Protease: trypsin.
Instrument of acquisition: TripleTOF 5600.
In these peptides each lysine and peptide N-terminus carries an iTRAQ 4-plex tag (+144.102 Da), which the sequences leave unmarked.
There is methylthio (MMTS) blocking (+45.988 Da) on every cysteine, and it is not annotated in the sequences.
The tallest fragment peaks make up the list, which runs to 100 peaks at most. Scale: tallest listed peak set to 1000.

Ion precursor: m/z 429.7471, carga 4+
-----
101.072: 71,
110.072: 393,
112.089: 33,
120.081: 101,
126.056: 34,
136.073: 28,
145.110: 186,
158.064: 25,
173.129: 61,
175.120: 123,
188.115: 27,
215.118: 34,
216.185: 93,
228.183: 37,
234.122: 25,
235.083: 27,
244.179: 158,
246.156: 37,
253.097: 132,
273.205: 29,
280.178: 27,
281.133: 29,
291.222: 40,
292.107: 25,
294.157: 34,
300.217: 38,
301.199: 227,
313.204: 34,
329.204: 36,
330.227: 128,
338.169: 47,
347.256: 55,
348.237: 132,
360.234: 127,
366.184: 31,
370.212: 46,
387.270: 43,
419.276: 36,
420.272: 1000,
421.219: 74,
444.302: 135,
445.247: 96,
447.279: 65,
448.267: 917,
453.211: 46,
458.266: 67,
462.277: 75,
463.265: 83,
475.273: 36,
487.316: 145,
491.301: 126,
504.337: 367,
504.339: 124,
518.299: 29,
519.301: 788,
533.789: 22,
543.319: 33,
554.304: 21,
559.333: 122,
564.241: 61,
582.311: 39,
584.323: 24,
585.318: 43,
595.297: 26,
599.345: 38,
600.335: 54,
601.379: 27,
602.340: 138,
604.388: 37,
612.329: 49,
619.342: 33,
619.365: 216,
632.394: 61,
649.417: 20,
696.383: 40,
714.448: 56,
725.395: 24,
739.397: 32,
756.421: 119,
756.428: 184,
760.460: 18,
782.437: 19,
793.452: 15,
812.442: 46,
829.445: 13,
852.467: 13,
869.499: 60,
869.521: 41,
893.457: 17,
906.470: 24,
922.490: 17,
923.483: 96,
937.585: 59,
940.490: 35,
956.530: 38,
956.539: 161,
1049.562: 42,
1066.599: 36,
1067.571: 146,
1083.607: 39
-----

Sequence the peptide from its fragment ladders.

Precursor (4+) at m/z 429.7471: neutral mass 1714.959 Da.

Beginning at water plus a proton (19.018), read the y ions from the C-terminus:
y1 175.120: +156.102 = R
y3 504.337: +329.217 = tentatively G + K(+144.10), order unknown
y4 619.365: +115.028 = D
y5 756.421: +137.056 = H
y6 869.499: +113.078 = L/I
y7 956.539: +87.040 = S
Remainder from the last y ion to MH+: 759.43 = a gap (residues unknown)

The b ladder begins at 1.007 (a proton) and is read from the N-terminus:
b1 244.179: +243.172 = V with the terminal +144.10
b2 301.199: +57.020 = G
b3 448.267: +147.068 = F
b4 519.301: +71.034 = A
b5 632.394: +113.093 = L/I

Across the two ladders, b 632.394 to the complement of y 956.539: 128.04 = Q

Reading, N- to C-terminus: VGFALQSLHD<gap 329.217>R (unresolved stretches are given as masses). Leu and Ile weigh the same, so both are written L.

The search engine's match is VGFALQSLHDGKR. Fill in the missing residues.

329.217 Da is GK[iTRAQ4plex], whose residues add up to 329.218.
The whole peptide comes to 1714.972 Da, against 1714.959 measured.

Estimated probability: 99%
Assignments: 175.120 y1 | 504.337 y3 | 619.365 y4 | 756.421 y5 | 869.499 y6 | 956.539 y7 | 599.345 y9++ | 244.179 b1 | 301.199 b2 | 448.267 b3 | 519.301 b4 | 632.394 b5 | 487.316 y3-NH3 | 602.340 y4-NH3 | 739.397 y5-NH3 | 852.467 y6-NH3 | 1066.599 y8-H2O | 1067.571 y8-NH3 | 533.789 y8-H2O++ | 216.185 a1 | 273.205 a2 | 420.272 a3 | 330.227 int. GK | 453.211 int. SLHD | 582.311 int. HDGK | 101.072 immonium Q | 110.072 immonium H | 120.081 immonium F | 145.110 tag ion